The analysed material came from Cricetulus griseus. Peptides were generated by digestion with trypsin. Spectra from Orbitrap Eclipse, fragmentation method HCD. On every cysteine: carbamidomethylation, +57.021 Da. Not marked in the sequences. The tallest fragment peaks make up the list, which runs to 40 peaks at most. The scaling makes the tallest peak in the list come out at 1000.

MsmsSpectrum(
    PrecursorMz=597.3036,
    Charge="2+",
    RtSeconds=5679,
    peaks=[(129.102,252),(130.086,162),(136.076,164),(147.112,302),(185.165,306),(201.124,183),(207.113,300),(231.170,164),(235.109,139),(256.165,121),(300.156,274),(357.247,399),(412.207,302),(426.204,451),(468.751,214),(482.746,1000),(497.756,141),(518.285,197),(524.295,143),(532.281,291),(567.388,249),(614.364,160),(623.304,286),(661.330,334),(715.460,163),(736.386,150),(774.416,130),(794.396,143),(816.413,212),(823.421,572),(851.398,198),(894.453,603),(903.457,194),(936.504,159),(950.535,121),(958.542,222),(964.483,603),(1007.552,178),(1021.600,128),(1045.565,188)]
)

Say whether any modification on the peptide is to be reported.
No, nothing to report.

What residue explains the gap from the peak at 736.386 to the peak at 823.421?
A difference of 87.035 is observed; it matches serine (S), residue mass 87.032.

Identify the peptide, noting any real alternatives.
ADIASLAEEFK (prob. 99%)

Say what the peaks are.
129.102: y1-H2O, 130.086: y1-NH3, 147.112: y1, 300.156: b3, 412.207: y7(2+), 623.304: y5, 736.386: y6, 823.421: y7, 894.453: y8, 1007.552: y9